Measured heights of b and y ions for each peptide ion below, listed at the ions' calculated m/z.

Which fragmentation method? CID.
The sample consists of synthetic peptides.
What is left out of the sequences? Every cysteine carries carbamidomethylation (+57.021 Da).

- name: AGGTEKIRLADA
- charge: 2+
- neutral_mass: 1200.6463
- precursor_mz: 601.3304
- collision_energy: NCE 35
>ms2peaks
205.082 3 <y2>
287.135 3 <b4>
389.203 2 <y4>
407.233 9 <b8 2+>
416.178 6 <b5>
458.267 3 <y8 2+>
463.775 14 <b9 2+>
499.293 14 <b10 2+>
508.790 11 <y9 2+>
537.301 21 <y10 2+>
544.273 8 <b6>
545.304 34 <y5>
556.807 100 <b11 2+>
565.812 42 <y11 2+>
657.357 11 <b7>
658.388 35 <y6>
786.483 26 <y7>
813.458 8 <b8>
915.526 9 <y8>
926.542 2 <b9>
997.579 2 <b10>
END

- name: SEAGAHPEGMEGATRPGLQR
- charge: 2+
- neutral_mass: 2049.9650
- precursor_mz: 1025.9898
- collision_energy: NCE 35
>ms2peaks
553.237 31 <b6>
570.336 27 <y5>
577.233 2 <b12 2+>
636.828 5 <y12 2+>
650.289 1 <b7>
726.437 2 <y6>
741.326 2 <b15 2+>
749.875 22 <y14 2+>
779.332 34 <b8>
818.405 11 <y15 2+>
827.485 1 <y7>
836.353 3 <b9>
853.923 5 <y16 2+>
882.434 8 <y17 2+>
898.522 1 <y8>
917.952 100 <y18 2+>
938.934 13 <b19 2+>
955.543 40 <y9>
967.394 7 <b10>
982.474 2 <y19 2+>
1096.436 34 <b11>
1153.458 1 <b12>
1215.626 2 <y11>
1224.495 3 <b13>
1272.648 45 <y12>
1325.543 4 <b14>
1401.690 2 <y13>
1481.644 53 <b15>
1498.743 14 <y14>
1748.802 2 <b18>
1876.861 15 <b19>
END

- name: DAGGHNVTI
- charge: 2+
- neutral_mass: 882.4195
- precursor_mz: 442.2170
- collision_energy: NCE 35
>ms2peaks
132.102 15 <y1>
187.071 17 <b2>
233.150 45 <y2>
244.093 3 <b3>
301.114 1 <b4>
326.146 2 <b7 2+>
332.218 4 <y3>
349.185 17 <y7 2+>
376.670 98 <b8 2+>
384.704 6 <y8 2+>
552.216 2 <b6>
640.341 2 <y6>
651.284 64 <b7>
697.363 23 <y7>
752.332 100 <b8>
END

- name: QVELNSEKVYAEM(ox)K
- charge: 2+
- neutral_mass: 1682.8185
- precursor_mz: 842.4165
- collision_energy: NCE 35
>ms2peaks
294.148 29 <y2>
357.177 18 <b3>
494.228 35 <y4>
584.304 6 <b5>
607.790 12 <y10 2+>
657.291 65 <y5>
664.332 29 <y11 2+>
695.846 12 <b12 2+>
728.853 53 <y12 2+>
756.360 41 <y6>
769.364 29 <b13 2+>
778.387 100 <y13 2+>
800.378 18 <b7>
884.455 35 <y7>
928.473 6 <b8>
1013.497 12 <y8>
1027.542 24 <b9>
1100.529 35 <y9>
1190.605 29 <b10>
1214.572 35 <y10>
1261.642 6 <b11>
1327.656 29 <y11>
1390.685 24 <b12>
1456.699 24 <y12>
END

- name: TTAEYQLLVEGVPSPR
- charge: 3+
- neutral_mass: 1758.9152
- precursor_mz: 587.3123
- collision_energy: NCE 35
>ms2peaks
175.119 2 <y1>
203.103 2 <b2>
228.632 10 <y4 2+>
272.172 3 <y2>
278.166 2 <y5 2+>
359.204 9 <y3>
371.198 7 <y7 2+>
403.182 3 <b4>
420.732 4 <y8 2+>
456.257 100 <y4>
477.274 4 <y9 2+>
533.816 7 <y10 2+>
555.325 11 <y5>
566.246 15 <b5>
612.346 29 <y6>
679.377 6 <y12 2+>
694.304 6 <b6>
741.389 12 <y7>
743.899 4 <y13 2+>
779.417 8 <y14 2+>
807.388 6 <b7>
829.941 1 <y15 2+>
840.457 6 <y8>
920.472 9 <b8>
1019.541 6 <b9>
1148.583 1 <b10>
1205.605 11 <b11>
1304.673 4 <b12>
END

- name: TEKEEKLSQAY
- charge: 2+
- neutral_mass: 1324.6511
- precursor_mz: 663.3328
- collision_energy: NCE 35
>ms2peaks
231.098 9 <b2>
253.118 6 <y2>
359.193 6 <b3>
381.177 2 <y3>
468.209 7 <y4>
488.235 19 <b4>
537.277 14 <b9 2+>
548.288 100 <y9 2+>
572.796 47 <b10 2+>
581.293 11 <y5>
612.809 5 <y10 2+>
617.278 20 <b5>
709.388 15 <y6>
745.373 13 <b6>
838.430 24 <y7>
858.457 25 <b7>
945.489 11 <b8>
967.473 33 <y8>
1073.547 9 <b9>
1095.568 13 <y9>
1144.584 2 <b10>
END

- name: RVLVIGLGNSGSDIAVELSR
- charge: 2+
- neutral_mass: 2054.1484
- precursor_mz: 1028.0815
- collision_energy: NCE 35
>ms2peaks
369.261 2 <b3>
375.235 8 <y3>
468.329 5 <b4>
504.278 3 <y4>
505.311 1 <b10 2+>
523.777 1 <y10 2+>
581.413 8 <b5>
603.346 2 <y5>
624.315 2 <y12 2+>
634.852 4 <b13 2+>
638.435 4 <b6>
652.826 2 <y13 2+>
674.383 7 <y6>
691.394 2 <b14 2+>
709.368 3 <y14 2+>
726.912 5 <b15 2+>
737.878 1 <y15 2+>
751.519 9 <b7>
776.446 3 <b16 2+>
787.467 100 <y7>
794.420 6 <y16 2+>
808.540 5 <b8>
840.968 5 <b17 2+>
843.955 2 <y17 2+>
897.510 2 <b18 2+>
900.497 2 <y18 2+>
902.494 5 <y8>
922.583 9 <b9>
941.026 4 <b19 2+>
950.031 3 <y19 2+>
989.526 6 <y9>
1009.615 39 <b10>
1046.548 5 <y10>
1066.637 2 <b11>
1133.580 6 <y11>
1153.669 5 <b12>
1247.623 4 <y12>
1268.696 97 <b13>
1304.644 11 <y13>
1381.780 6 <b14>
1417.728 3 <y14>
1452.817 7 <b15>
1474.750 14 <y15>
1551.885 9 <b16>
1587.834 9 <y16>
1680.928 15 <b17>
1686.902 3 <y17>
1794.012 3 <b18>
1799.986 3 <y18>
1881.044 7 <b19>
1899.055 5 <y19>
END

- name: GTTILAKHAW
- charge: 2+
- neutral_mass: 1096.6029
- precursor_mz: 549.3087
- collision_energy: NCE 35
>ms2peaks
159.076 4 <b2>
205.097 39 <y1>
260.124 4 <b3>
276.134 25 <y2>
306.666 2 <y5 2+>
343.216 1 <b7 2+>
363.208 5 <y6 2+>
373.208 11 <b4>
411.745 23 <b8 2+>
413.193 25 <y3>
419.750 20 <y7 2+>
447.264 100 <b9 2+>
470.274 40 <y8 2+>
486.292 11 <b5>
520.798 6 <y9 2+>
541.288 17 <y4>
557.329 4 <b6>
612.325 65 <y5>
685.424 3 <b7>
725.409 78 <y6>
822.483 6 <b8>
838.493 17 <y7>
893.520 42 <b9>
939.541 5 <y8>
END

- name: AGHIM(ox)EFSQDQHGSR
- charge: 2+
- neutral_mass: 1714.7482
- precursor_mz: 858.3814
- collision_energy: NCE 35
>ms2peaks
266.125 16 <b3>
319.172 11 <y3>
379.209 21 <b4>
456.231 26 <y4>
526.244 11 <b5>
566.740 11 <b10 2+>
584.290 68 <y5>
655.287 21 <b6>
699.317 32 <y6>
725.823 21 <y12 2+>
794.352 100 <y13 2+>
802.355 26 <b7>
889.387 11 <b8>
914.407 58 <y8>
1017.446 11 <b9>
1061.476 42 <y9>
1132.473 58 <b10>
1190.518 32 <y10>
1260.531 16 <b11>
1337.554 47 <y11>
1397.590 16 <b12>
1450.638 16 <y12>
END

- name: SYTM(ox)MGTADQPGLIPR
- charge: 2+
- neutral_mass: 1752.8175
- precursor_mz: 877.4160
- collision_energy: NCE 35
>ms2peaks
272.172 33 <y2>
352.150 1 <b3>
385.256 42 <y3>
498.340 2 <y4>
499.186 3 <b4>
555.361 3 <y5>
630.226 6 <b5>
652.414 100 <y6>
687.248 3 <b6>
701.844 8 <y13 2+>
752.368 25 <y14 2+>
780.473 26 <y7>
788.295 8 <b7>
833.900 2 <y15 2+>
859.332 30 <b8>
895.500 31 <y8>
966.537 22 <y9>
974.359 17 <b9>
1067.584 15 <y10>
1102.418 46 <b10>
1124.606 30 <y11>
1199.471 1 <b11>
1255.646 10 <y12>
1256.492 6 <b12>
1369.576 37 <b13>
1482.660 68 <b14>
1579.713 2 <b15>
END

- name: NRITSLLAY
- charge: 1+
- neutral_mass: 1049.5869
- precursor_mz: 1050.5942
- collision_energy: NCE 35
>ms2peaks
384.235 3 <b3>
485.283 5 <b4>
572.315 10 <b5>
667.366 5 <y6>
685.399 22 <b6>
780.450 3 <y7>
798.483 48 <b7>
869.520 100 <b8>
936.551 7 <y8>
END

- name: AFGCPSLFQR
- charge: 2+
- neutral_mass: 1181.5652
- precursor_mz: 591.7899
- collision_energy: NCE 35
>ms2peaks
219.113 9 <b2>
276.134 2 <b3>
303.178 3 <y2>
374.211 6 <y6 2+>
436.165 29 <b4>
450.246 9 <y3>
454.226 8 <y7 2+>
482.737 10 <y8 2+>
533.218 2 <b5>
556.271 4 <y9 2+>
563.330 3 <y4>
650.362 3 <y5>
733.334 6 <b7>
747.415 100 <y6>
880.402 3 <b8>
907.445 3 <y7>
964.467 23 <y8>
1008.461 3 <b9>
END

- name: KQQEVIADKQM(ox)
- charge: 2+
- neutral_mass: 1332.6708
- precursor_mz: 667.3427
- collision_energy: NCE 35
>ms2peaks
257.161 12 <b2>
294.112 16 <y2>
385.219 5 <b3>
422.207 52 <y3>
514.262 11 <b4>
520.790 6 <b9 2+>
537.234 36 <y4>
539.266 4 <y9 2+>
584.820 86 <b10 2+>
603.295 28 <y10 2+>
608.271 100 <y5>
613.330 43 <b5>
721.355 76 <y6>
726.414 58 <b6>
797.452 33 <b7>
820.423 33 <y7>
912.479 78 <b8>
949.466 23 <y8>
1040.573 66 <b9>
1077.525 29 <y9>
1168.632 6 <b10>
1205.583 12 <y10>
END